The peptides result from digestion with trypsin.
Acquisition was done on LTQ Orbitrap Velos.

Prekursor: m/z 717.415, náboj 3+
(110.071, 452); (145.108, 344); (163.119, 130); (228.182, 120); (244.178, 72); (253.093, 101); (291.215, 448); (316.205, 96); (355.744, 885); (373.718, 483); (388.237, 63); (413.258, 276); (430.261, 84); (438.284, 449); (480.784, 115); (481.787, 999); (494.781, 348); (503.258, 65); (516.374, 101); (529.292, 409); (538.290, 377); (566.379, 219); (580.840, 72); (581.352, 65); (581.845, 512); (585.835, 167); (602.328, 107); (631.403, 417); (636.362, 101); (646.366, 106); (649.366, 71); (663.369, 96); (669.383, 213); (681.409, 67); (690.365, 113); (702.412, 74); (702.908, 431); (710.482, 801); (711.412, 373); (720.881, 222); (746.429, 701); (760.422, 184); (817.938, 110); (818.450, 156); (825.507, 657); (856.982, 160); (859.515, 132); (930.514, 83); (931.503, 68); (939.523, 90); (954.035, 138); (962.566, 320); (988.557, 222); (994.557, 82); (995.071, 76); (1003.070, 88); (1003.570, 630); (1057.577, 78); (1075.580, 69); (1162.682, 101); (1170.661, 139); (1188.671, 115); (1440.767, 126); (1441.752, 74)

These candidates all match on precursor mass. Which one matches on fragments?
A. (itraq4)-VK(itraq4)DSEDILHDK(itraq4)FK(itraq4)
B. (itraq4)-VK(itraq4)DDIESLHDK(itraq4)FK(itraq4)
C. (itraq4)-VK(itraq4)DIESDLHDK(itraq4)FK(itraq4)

It is B, (itraq4)-VK(itraq4)DDIESLHDK(itraq4)FK(itraq4). b and y ions with a match: 23 for A, 32 for B and 24 for C.

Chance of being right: 99%
Ions assigned:
mz,ion
481.787,y5 2+
355.744,y3 2+
710.482,y3
746.429,b4
825.507,y4
581.845,y7 2+
373.718,b4 2+
110.071,Imm-H
438.284,y2
291.215,y1
702.908,y9 2+
631.403,b3
529.292,b7-H2O 2+
711.412,parent-H2O 3+
494.781,b6 2+
145.108,cleaved tag
962.566,y5
413.258,y4 2+
988.557,b6
720.881,b10 2+
760.422,y10 2+
585.835,b8-H2O 2+
856.982,b11 2+
818.450,y11 2+ isotope
1170.661,b8-H2O
954.035,y12 2+
859.515,b5
1440.767,b10
1188.671,b8
817.938,y11 2+
646.366,y8 2+
253.093,int(HD)
516.374,b2
636.362,y12 3+
1162.682,y7
663.369,b9 2+
316.205,b3 2+
430.261,b5 2+
930.514,b12 2+
1057.577,b7-H2O
1441.752,b10 isotope
244.178,b1
1075.580,b7
503.258,int(K(itraq4)DD)
388.237,int(K(itraq4)D)